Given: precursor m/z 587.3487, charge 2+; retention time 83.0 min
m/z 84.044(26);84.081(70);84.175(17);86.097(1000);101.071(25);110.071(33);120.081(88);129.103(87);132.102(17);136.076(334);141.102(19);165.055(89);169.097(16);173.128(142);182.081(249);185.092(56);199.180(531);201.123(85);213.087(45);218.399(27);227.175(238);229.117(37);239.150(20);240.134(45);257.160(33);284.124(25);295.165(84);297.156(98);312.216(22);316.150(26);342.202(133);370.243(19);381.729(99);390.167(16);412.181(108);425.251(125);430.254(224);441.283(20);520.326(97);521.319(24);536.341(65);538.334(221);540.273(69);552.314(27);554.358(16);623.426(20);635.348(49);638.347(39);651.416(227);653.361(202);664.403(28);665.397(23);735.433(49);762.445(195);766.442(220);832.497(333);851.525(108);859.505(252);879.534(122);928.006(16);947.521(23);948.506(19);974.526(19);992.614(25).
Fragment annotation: imm(Q-NH3) at 84.04 | imm(K-NH3) at 84.08 | imm(L/I) at 86.10 | imm(Q) at 101.07 | imm(Y) at 136.08 | int(PA-CO) at 141.10 | int(PA) at 169.10 | y1 at 182.08 | int(DP-CO) at 185.09 | a2 at 199.18 | int(LD-CO) at 201.12 | int(DP) at 213.09 | b2 at 227.18 | int(LD) at 229.12 | int(QK) at 257.16 | int(DPA) at 284.12 | y2 at 295.17 | int(PAQ) at 297.16 | b3 at 342.20 | int(QKI) at 370.24 | int(DPAQ) at 412.18 | int(PAQK) at 425.25 | int(AQKI) at 441.28 | y4 at 536.34 | int(PAQKI) at 538.33 | b6 at 638.35 | int(PAQKIL) at 651.42 | y5 at 664.40 | y6 at 735.43 | b7 at 766.44 | y7 at 832.50 | b8 at 879.53 | y8 at 947.52 | b9 at 992.61
Hits:
#1 LLDPAQKILY | 0.99
Chemical formula: C56H92N12O15 | Calculated monoisotopic mass: 1172.6805 Da | Bond coverage: 8 of 9 | Protein: Zinc finger protein 248 (ZNF248, Q8NDW4) | Protein positions: 24-33 | Measured neutral mass: 1172.683 Da

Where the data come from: Derived from Homo sapiens. Sample details: extract: MHC class I immunoprecipitated peptides. The experiment did not involve protease digestion of the sample. The peptides were measured on orbitrap.